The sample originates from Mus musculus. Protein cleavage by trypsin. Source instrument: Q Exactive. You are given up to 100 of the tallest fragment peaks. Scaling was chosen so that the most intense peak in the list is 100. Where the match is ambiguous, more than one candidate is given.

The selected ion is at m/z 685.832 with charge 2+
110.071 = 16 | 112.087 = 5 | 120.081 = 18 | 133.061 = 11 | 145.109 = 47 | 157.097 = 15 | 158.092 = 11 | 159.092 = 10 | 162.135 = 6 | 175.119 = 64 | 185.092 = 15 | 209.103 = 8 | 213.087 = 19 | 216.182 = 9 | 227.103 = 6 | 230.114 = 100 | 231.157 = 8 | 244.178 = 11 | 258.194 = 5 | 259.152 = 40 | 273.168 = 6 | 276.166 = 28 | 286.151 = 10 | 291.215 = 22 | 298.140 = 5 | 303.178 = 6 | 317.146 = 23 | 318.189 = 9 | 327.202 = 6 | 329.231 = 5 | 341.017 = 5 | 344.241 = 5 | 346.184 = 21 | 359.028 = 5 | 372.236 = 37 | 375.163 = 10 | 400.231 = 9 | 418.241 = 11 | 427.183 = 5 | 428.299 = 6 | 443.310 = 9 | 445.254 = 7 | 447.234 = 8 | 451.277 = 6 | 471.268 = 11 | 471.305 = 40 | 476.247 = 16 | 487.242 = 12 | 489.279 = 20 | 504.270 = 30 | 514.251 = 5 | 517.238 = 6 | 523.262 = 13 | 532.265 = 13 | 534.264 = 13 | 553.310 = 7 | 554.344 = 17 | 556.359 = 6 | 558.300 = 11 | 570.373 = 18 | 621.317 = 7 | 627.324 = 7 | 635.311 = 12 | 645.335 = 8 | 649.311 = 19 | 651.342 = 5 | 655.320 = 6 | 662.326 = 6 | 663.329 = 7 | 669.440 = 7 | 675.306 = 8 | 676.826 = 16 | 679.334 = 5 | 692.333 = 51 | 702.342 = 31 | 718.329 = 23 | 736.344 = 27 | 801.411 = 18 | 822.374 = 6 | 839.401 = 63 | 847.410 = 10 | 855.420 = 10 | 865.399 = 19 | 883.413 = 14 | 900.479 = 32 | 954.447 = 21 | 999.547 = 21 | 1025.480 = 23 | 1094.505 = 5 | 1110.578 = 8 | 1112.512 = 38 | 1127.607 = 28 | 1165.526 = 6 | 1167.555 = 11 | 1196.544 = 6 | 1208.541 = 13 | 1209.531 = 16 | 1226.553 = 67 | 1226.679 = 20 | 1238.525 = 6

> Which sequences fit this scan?
* [iTRAQ4plex]-NSWFGTSGSQR (prob. 0.99)

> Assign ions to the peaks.
175.12 (y1), 303.18 (y2), 447.23 (y4), 534.26 (y5), 635.31 (y6), 692.33 (y7), 839.40 (y8), 1025.48 (y9), 1112.51 (y10), 259.15 (b1), 346.18 (b2), 532.27 (b3), 679.33 (b4), 1196.54 (b10), 158.09 (y1-NH3), 286.15 (y2-NH3), 517.24 (y5-NH3), 675.31 (y7-NH3), 822.37 (y8-NH3), 1094.51 (y10-H2O), 514.25 (b3-H2O), 231.16 (a1), 318.19 (a2), 504.27 (a3), 651.34 (a4), 676.83 (p-H2O²⁺), 112.09 (Imm-R-NH3), 120.08 (Imm-F), 159.09 (Imm-W), 145.11 (tag ion)

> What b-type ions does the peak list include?
b1, b2, b3, b4 and b10.

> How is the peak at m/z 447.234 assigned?
The ion y4 accounts for m/z 447.234: the last 4 residues (GSQR), charge 1+.